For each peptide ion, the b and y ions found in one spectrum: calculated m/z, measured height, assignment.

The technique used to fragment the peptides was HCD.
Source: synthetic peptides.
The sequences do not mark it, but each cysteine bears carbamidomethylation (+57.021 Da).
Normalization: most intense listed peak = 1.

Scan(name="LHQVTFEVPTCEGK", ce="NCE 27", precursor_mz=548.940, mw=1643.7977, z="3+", peakList=[
    (147.113, 0.02, "y1"),
    (204.134, 0.03, "y2"),
    (251.150, 0.04, "b2"),
    (333.177, 0.01, "y3"),
    (346.158, 0.52, "y6 2+"),
    (363.700, 0.02, "b6 2+"),
    (379.209, 0.05, "b3"),
    (395.692, 0.04, "y7 2+"),
    (428.222, 0.09, "b7 2+"),
    (477.756, 0.02, "b8 2+"),
    (478.277, 0.06, "b4"),
    (493.208, 0.06, "y4"),
    (579.325, 0.08, "b5"),
    (594.255, 0.08, "y5"),
    (691.308, 1.00, "y6"),
    (726.393, 0.09, "b6"),
    (790.376, 0.08, "y7"),
    (855.436, 0.53, "b7"),
    (919.419, 0.02, "y8"),
    (954.504, 0.11, "b8")
])

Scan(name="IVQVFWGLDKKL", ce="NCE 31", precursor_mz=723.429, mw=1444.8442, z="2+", peakList=[
    (213.160, 0.47, "b2"),
    (260.197, 0.20, "y2"),
    (341.218, 1.00, "b3"),
    (388.292, 0.33, "y3"),
    (440.287, 0.25, "b4"),
    (503.319, 0.09, "y4"),
    (503.790, 0.03, "y8 2+"),
    (553.324, 0.02, "y9 2+"),
    (587.355, 0.13, "b5"),
    (616.403, 0.05, "y5"),
    (617.353, 0.38, "y10 2+"),
    (666.887, 0.37, "y11 2+"),
    (673.424, 0.34, "y6"),
    (773.434, 0.07, "b6"),
    (830.456, 0.02, "b7"),
    (859.504, 0.43, "y7"),
    (1006.572, 0.63, "y8"),
    (1105.641, 0.42, "y9"),
    (1233.699, 0.37, "y10"),
    (1332.767, 0.04, "y11")
])

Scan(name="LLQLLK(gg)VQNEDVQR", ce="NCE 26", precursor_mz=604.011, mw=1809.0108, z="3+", peakList=[
    (175.119, 0.14, "y1"),
    (227.175, 0.48, "b2"),
    (303.178, 0.11, "y2"),
    (355.234, 0.57, "b3"),
    (402.246, 0.12, "y3"),
    (444.712, 0.12, "y7 2+"),
    (468.318, 0.18, "b4"),
    (494.246, 0.08, "y8 2+"),
    (517.273, 0.39, "y4"),
    (581.402, 0.12, "b5"),
    (615.315, 0.72, "y9 2+"),
    (646.315, 0.25, "y5"),
    (671.857, 0.80, "y10 2+"),
    (728.399, 0.83, "y11 2+"),
    (760.358, 0.56, "y6"),
    (792.429, 1.00, "y12 2+"),
    (823.540, 0.09, "b6"),
    (848.971, 0.25, "y13 2+"),
    (888.417, 0.44, "y7"),
    (987.485, 0.38, "y8"),
    (1229.623, 0.07, "y9")
])

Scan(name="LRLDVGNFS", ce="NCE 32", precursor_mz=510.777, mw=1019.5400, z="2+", peakList=[
    (106.050, 0.06, "y1"),
    (253.118, 0.12, "y2"),
    (270.192, 0.03, "b2"),
    (327.700, 0.01, "b6 2+"),
    (383.277, 0.01, "b3"),
    (384.722, 0.02, "b7 2+"),
    (458.256, 0.05, "b8 2+"),
    (498.303, 0.28, "b4"),
    (597.372, 0.19, "b5"),
    (654.393, 0.21, "b6"),
    (768.436, 1.00, "b7"),
    (915.505, 0.04, "b8")
])

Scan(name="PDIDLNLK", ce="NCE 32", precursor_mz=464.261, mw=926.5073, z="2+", peakList=[
    (147.113, 0.36, "y1"),
    (213.087, 0.74, "b2"),
    (260.197, 0.28, "y2"),
    (326.171, 0.06, "b3"),
    (358.221, 0.04, "y6 2+"),
    (374.240, 0.29, "y3"),
    (441.198, 0.27, "b4"),
    (487.324, 0.32, "y4"),
    (554.282, 0.08, "b5"),
    (602.351, 0.41, "y5"),
    (668.325, 0.07, "b6"),
    (715.435, 0.52, "y6"),
    (830.462, 1.00, "y7")
])

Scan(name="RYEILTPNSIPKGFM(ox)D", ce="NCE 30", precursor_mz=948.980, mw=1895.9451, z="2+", peakList=[
    (281.080, 0.12, "y2"),
    (320.172, 0.01, "b2"),
    (428.149, 0.04, "y3"),
    (449.214, 0.08, "b3"),
    (485.170, 0.04, "y4"),
    (537.783, 0.04, "b9 2+"),
    (562.298, 0.06, "b4"),
    (613.265, 0.06, "y5"),
    (675.382, 0.14, "b5"),
    (710.318, 1.00, "y6"),
    (735.409, 0.08, "b13 2+"),
    (776.430, 0.35, "b6"),
    (808.943, 0.05, "b14 2+"),
    (823.402, 0.03, "y7"),
    (882.461, 0.03, "b15 2+"),
    (910.434, 0.02, "y8"),
    (987.526, 0.07, "b8"),
    (1074.558, 0.18, "b9"),
    (1121.530, 0.08, "y10"),
    (1187.642, 0.79, "b10"),
    (1222.577, 0.02, "y11"),
    (1412.790, 0.06, "b12"),
    (1469.811, 0.02, "b13")
])